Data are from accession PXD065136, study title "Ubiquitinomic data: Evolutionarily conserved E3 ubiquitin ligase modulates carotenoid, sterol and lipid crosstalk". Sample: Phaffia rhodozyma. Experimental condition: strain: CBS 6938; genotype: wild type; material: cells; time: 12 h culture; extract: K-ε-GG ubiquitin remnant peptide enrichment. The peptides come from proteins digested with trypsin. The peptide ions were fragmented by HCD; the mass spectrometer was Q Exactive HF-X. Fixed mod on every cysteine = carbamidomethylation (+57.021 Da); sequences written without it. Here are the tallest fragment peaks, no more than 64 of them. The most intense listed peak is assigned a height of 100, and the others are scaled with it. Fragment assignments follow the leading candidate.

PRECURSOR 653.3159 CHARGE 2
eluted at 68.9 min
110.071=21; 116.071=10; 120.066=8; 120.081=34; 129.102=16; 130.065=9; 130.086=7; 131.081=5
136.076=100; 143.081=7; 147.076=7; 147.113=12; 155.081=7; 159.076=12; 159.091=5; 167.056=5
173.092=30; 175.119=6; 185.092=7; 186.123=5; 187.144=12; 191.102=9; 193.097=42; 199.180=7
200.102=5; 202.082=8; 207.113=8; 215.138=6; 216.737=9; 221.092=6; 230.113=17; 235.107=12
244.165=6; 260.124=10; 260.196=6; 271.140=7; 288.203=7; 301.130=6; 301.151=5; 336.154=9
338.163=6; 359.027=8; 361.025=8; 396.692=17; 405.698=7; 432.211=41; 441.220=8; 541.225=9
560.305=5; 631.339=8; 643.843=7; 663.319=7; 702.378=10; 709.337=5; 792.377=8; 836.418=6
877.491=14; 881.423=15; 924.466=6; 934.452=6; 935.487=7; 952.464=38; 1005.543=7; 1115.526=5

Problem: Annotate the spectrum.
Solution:
- 120.066: y1 +T
- 191.102: y2 +A
- 709.337: b6
- 405.698: b7 2+ +T
- 881.423: b8 +A
- 441.220: b8 2+
- 952.464: b9 +A
- 1115.526: b10 +Y
- 173.092: y2-H2O
- 336.154: y3-H2O
- 792.377: b7-H2O
- 396.692: b7-H2O 2+
- 432.211: b8-H2O 2+
- 934.452: b9-H2O
- 924.466: a9
- 143.081: int AA
- 187.144: int LT-CO
- 207.113: int AY-CO
- 215.138: int LT
- 235.107: int AY
- 301.130: int NW
- 110.071: immonium H
- 136.076: immonium Y
- 159.091: immonium W

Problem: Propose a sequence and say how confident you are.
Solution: HGLTNWTAAYAT
Reliability: 99%

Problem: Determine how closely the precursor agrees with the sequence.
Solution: Calculated m/z 653.3148 implies an error of +1.8 ppm.

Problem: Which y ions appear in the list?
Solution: y1 and y2.

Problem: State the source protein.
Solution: 60s ribosomal protein l5 (A0A0F7SHW7), residues 90 to 101.